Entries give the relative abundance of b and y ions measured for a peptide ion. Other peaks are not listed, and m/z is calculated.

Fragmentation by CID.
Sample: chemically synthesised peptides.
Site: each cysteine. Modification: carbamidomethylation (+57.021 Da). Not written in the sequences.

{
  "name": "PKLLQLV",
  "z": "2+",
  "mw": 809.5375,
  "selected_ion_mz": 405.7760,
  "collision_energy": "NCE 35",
  "MZ": [118.0863,226.1550,231.1703,290.6945,339.2391,347.2365,359.2289,452.3231,472.3130,580.3817,585.3970,693.4658,713.4920],
  "abundance": [4,15,33,4,10,100,17,23,4,41,31,34,7],
  "ion": ["y1","b2","y2","b5^2+","b3","b6^2+","y3","b4","y4","b5","y5","b6","y6"]
}

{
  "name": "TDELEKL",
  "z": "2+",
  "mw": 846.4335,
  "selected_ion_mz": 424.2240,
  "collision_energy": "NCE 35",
  "MZ": [132.1019,217.0819,260.1969,316.1867,346.1245,358.6767,373.7002,389.2395,459.2086,502.3235,588.2512,631.3661,716.3461,746.3931],
  "abundance": [11,55,20,2,100,15,4,27,12,35,27,92,25,8],
  "ion": ["y1","b2","y2","y5^2+","b3","b6^2+","y6^2+","y3","b4","y4","b5","y5","b6","y6"]
}

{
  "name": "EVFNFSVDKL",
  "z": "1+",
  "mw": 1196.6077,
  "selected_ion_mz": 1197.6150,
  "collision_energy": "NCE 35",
  "MZ": [375.2238,376.1867,474.2922,490.2296,561.3243,637.2980,708.3926,724.3301,822.4356,823.3985,938.4254,969.5040,1066.5204,1068.5724],
  "abundance": [12,7,16,30,88,67,58,37,60,47,67,100,53,28],
  "ion": ["y3","b3","y4","b4","y5","b5","y6","b6","y7","b7","b8","y8","b9","y9"]
}

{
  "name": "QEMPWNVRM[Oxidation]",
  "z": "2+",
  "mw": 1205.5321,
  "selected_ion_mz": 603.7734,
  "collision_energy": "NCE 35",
  "MZ": [258.1085,322.1544,389.1489,409.7025,421.2228,475.2228,486.2017,521.2504,535.2657,721.3450,818.3978,885.3923,949.4382,1041.4934],
  "abundance": [14,21,21,100,16,16,5,5,21,7,58,2,14,44],
  "ion": ["b2","y2","b3","y6^2+","y3","y7^2+","b4","b8^2+","y4","y5","y6","b7","y7","b8"]
}

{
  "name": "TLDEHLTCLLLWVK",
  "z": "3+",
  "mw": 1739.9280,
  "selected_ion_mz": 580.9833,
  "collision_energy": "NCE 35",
  "MZ": [215.1390,246.1812,330.1660,405.7032,432.2605,466.2753,485.7186,516.7991,542.2606,545.3446,598.8026,641.8707,655.3447,658.4286,706.3920,709.3515,748.3843,763.9054,771.5127,797.9185,810.3992,820.4474,931.5434,970.4299,1032.5911,1083.5139],
  "abundance": [4,1,2,1,6,3,2,2,5,15,7,2,4,10,4,1,3,100,5,2,1,5,3,2,1,2],
  "ion": ["b2","y2","b3","b7^2+","y3","y7^2+","b8^2+","y8^2+","b9^2+","y4","b10^2+","y10^2+","b11^2+","y5","y11^2+","b6","b12^2+","y12^2+","y6","b13^2+","b7","y13^2+","y7","b8","y8","b9"]
}

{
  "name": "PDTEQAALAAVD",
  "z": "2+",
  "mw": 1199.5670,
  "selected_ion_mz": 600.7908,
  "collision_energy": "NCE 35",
  "MZ": [233.1132,304.1503,375.1874,443.1772,488.2715,559.3086,571.2358,630.3457,642.2729,713.3101,826.3941,897.4312,968.4683],
  "abundance": [29,24,59,6,82,29,18,12,24,71,100,76,82],
  "ion": ["y2","y3","y4","b4","y5","y6","b5","y7","b6","b7","b8","b9","b10"]
}

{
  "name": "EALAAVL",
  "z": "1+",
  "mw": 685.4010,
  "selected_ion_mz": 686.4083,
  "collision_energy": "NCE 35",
  "MZ": [314.1711,373.2445,385.2082,456.2453,486.3286,555.3137],
  "abundance": [2,3,2,22,6,100],
  "ion": ["b3","y4","b4","b5","y5","b6"]
}

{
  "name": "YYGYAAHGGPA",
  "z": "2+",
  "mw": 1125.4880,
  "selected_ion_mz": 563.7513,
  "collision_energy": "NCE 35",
  "MZ": [187.1077,301.1506,327.1339,384.1554,400.6879,438.2096,470.7010,482.2196,509.2467,519.2274,547.2188,580.2838,618.2559,689.2930,743.3471,800.3686,826.3519,940.3948,963.4319],
  "abundance": [3,1,21,7,1,5,1,3,9,14,7,17,5,4,7,100,5,9,5],
  "ion": ["y2","y4","b2","b3","y9^2+","y5","b9^2+","y10^2+","y6","b10^2+","b4","y7","b5","b6","y8","y9","b7","b9","y10"]
}